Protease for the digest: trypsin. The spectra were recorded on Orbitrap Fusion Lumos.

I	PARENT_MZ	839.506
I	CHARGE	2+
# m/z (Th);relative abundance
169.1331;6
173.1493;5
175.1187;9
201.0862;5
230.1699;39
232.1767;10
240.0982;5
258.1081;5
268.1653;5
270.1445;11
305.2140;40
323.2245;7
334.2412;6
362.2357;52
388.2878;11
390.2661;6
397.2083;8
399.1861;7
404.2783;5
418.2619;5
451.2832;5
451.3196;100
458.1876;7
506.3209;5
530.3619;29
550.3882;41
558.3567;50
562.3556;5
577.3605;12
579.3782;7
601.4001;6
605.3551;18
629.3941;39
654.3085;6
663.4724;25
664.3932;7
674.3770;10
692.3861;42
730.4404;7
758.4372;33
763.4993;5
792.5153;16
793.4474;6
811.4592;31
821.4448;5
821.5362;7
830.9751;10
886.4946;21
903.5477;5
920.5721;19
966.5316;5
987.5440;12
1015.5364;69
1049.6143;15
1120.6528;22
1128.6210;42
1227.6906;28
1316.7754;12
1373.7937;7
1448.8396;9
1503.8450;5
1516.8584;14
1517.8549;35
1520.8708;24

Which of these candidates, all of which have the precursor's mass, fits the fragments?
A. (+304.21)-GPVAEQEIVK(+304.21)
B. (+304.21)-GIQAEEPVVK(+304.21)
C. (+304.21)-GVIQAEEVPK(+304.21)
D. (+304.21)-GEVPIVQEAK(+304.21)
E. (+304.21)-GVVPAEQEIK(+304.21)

Candidate A.

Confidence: very high
Peaks accounted for: 451.3196: y(1), 550.3882: y(2), 663.4724: y(3), 792.5153: y(4), 920.5721: y(5), 1049.6143: y(6), 1120.6528: y(7), 1316.7754: y(9), 362.2357: b(1), 558.3567: b(3), 629.3941: b(4), 758.4372: b(5), 886.4946: b(6), 1015.5364: b(7), 1128.6210: b(8), 1227.6906: b(9), 903.5477: y(5)-NH3, 334.2412: a(1), 530.3619: a(3), 601.4001: a(4), 730.4404: a(5), 987.5440: a(7), 201.0862: internal-AE, 240.0982: internal-EQ-H2O, 258.1081: internal-EQ, 268.1653: internal-PVA, 397.2083: internal-PVAE, 458.1876: internal-AEQE, 654.3085: internal-PVAEQE, 305.2140: tag ion